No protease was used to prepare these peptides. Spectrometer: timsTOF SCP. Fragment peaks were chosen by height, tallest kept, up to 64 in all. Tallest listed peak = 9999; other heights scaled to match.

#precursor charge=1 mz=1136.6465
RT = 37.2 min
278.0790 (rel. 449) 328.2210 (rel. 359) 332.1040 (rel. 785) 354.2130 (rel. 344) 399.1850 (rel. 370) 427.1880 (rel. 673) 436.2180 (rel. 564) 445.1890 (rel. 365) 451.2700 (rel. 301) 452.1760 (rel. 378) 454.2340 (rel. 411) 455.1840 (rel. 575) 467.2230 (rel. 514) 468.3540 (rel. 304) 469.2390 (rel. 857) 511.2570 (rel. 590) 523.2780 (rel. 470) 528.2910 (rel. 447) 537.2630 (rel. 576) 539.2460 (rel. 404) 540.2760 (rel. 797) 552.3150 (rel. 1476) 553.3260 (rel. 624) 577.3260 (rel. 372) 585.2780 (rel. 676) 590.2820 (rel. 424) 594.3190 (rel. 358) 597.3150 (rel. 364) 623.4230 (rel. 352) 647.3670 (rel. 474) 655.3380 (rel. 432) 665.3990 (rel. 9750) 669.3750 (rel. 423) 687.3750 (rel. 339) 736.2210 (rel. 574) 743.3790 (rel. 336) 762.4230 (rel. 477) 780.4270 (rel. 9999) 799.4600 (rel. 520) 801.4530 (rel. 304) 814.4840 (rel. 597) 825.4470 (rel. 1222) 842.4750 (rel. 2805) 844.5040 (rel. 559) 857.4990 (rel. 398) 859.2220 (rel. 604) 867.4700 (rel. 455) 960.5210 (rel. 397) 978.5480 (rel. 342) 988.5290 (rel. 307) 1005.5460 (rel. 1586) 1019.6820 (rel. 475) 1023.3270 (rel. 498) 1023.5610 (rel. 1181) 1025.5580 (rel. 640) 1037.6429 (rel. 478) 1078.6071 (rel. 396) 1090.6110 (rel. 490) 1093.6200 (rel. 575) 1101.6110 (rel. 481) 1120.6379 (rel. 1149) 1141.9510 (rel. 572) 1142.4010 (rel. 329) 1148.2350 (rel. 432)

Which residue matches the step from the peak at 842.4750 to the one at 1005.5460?
The residue matching the gap of 163.0710 is tyrosine (Y), residue mass 163.0633.

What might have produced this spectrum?
KIDDTIRYL 98%

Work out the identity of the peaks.
451.2700  y3
665.3990  y5
780.4270  y6
842.4750  b7
1005.5460  b8
762.4230  y6-18
454.2340  b4-18
825.4470  b7-17
814.4840  a7
332.1040  internal DDT
445.1890  internal IDDT

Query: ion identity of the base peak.
Assignment for m/z 780.4270: y6, i.e. the last 6 residues (DTIRYL), charge 1+.

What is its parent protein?
WD repeat-containing protein 82 (WDR82, Q6UXN9), residues 84 to 92.